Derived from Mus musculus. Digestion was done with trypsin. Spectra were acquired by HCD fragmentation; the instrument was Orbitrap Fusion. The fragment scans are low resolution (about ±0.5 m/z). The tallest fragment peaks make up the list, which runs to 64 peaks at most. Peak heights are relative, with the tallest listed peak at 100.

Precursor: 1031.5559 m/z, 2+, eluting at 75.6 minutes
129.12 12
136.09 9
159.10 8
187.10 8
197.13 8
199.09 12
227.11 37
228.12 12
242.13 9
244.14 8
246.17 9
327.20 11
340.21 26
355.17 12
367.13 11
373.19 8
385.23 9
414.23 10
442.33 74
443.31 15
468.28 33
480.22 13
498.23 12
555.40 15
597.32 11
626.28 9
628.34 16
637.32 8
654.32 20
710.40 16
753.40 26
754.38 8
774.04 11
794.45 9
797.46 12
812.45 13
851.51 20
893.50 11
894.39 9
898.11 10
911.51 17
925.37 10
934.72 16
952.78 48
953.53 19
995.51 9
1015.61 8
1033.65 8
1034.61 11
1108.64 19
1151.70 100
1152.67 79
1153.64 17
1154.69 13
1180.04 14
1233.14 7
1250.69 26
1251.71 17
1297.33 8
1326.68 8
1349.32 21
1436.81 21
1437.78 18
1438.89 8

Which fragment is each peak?
129.12 -> y1-H2O+ | 159.10 -> b2+ | 246.17 -> y2+ | 327.20 -> y3-H2O+ | 367.13 -> b4-H2O+ | 385.23 -> b4+ | 442.33 -> y4+ | 443.31 -> y4+ iso1 | 480.22 -> b5-H2O+ | 498.23 -> b5+ | 555.40 -> y5+ | 626.28 -> b6+ | 794.45 -> b8-H2O+ | 797.46 -> y7+ | 812.45 -> b8+ | 893.50 -> b9-H2O+ | 911.51 -> b9+ | 952.78 -> y17++ | 1151.70 -> y10+ | 1152.67 -> y10+ iso1 | 1250.69 -> y11+ | 1251.71 -> y11+ iso1 | 1436.81 -> y13+ | 1437.78 -> y13+ iso1

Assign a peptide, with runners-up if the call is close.
SAPELQGEVPEQELLPVVK (high, 99%)

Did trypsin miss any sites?
No site was missed.

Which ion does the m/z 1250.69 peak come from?
Identity of m/z 1250.69: y11+ - the last 11 residues (VPEQELLPVVK), charge 1+.

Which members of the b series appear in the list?
b2, b4, b5, b6, b8 and b9.

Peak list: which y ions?
y2, y4, y5, y7, y10, y11, y13 and y17.